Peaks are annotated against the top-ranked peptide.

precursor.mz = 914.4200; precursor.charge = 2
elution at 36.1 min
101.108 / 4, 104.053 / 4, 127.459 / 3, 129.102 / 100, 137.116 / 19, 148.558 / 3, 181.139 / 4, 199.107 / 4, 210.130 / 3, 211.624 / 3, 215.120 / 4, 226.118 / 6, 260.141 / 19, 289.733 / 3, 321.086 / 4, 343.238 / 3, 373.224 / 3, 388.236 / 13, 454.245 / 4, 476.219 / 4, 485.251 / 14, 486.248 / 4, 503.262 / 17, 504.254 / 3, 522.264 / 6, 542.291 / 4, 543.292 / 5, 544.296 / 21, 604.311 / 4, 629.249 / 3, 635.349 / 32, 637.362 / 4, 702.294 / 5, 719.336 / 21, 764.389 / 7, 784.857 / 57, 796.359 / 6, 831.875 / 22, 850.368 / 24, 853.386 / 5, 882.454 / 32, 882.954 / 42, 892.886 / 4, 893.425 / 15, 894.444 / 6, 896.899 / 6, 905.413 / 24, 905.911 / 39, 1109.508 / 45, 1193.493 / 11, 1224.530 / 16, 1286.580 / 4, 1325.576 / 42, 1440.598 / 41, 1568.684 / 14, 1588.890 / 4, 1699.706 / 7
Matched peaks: 522.264 (y4); 635.349 (y5 +I); 764.389 (y6 +E); 893.425 (y7 +E); 1109.508 (y9 +SE); 1224.530 (y10 +D); 1325.576 (y11 +T); 1440.598 (y12 +D); 1568.684 (y13 +K); 784.857 (y13^2); 850.368 (y14^2 +M); 260.141 (b2 +KM); 388.236 (b3 +K); 503.262 (b4 +D); 604.311 (b5 +T); 719.336 (b6 +D); 1193.493 (b10); 796.359 (b13^2 +IRE); 831.875 (b14^2 +A); 504.254 (y4-H2O); 485.251 (b4-H2O); 101.108 (a1); 905.413 (precursor-H2O^2); 905.911 (precursor-NH3^2); 104.053 (imm. M)
Putative peptide: KMKDTDSEEEIREAF (secure, 99%)
PTMs: none
Elemental formula: C76H122N20O30S
Calculated mass: 1826.8356 Da
Precursor mass error: -5.6 ppm
Matched intensity: 61%
Bond coverage: 12 of 14
Neutral mass: 1826.825 Da
Stretches of unproven order: S7-E8, R12-E13

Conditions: Organism of origin: Homo sapiens. Method used for fragmentation: HCD.